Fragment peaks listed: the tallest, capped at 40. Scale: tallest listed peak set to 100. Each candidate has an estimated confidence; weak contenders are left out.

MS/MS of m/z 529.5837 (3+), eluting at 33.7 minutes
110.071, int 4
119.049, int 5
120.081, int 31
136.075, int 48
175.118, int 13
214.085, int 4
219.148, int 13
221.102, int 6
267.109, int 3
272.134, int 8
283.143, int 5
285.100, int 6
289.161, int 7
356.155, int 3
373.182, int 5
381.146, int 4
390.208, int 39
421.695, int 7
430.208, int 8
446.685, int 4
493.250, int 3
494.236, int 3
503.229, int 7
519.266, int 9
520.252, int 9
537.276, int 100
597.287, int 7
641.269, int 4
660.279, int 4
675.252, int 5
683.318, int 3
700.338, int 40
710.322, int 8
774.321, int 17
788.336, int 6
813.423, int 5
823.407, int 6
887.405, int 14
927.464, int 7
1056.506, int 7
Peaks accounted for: y1 = 175.118 | y2 = 289.161 | y3 = 390.208 | y4 = 537.276 | y5 = 700.338 | y6 = 813.423 | y7 = 927.464 | y8 = 1056.506 | y9(2+) = 597.287 | b5 = 660.279 | b6 = 774.321 | b7 = 887.405 | y2-NH3 = 272.134 | y3-NH3 = 373.182 | y4-H2O = 519.266 | y4-NH3 = 520.252 | y5-NH3 = 683.318 | b6-CH4SO = 710.322 | b7-CH4SO = 823.407 | a2 = 219.148 | internal-HE = 267.109 | internal-M[Oxidation]H = 285.100 | internal-HENL = 494.236 | Imm-H = 110.071 | Imm-F = 120.081 | Imm-Y = 136.075
Top hit: VFM[Oxidation]HENLYFTNR, probability 99%
Mass error: -3.4 ppm | Share of listed intensity explained: 85% | Bonds covered: 9 of 11 | Source protein: DDB1- and CUL4-associated factor 4 (DCAF4, Q8WV16) | Location: 214-225 | Measured neutral mass: 1585.729 Da | Order not shown by the fragments: V1-M3

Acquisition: The specimen is from Homo sapiens. The proteins had been digested by trypsin. Precursors were fragmented using HCD.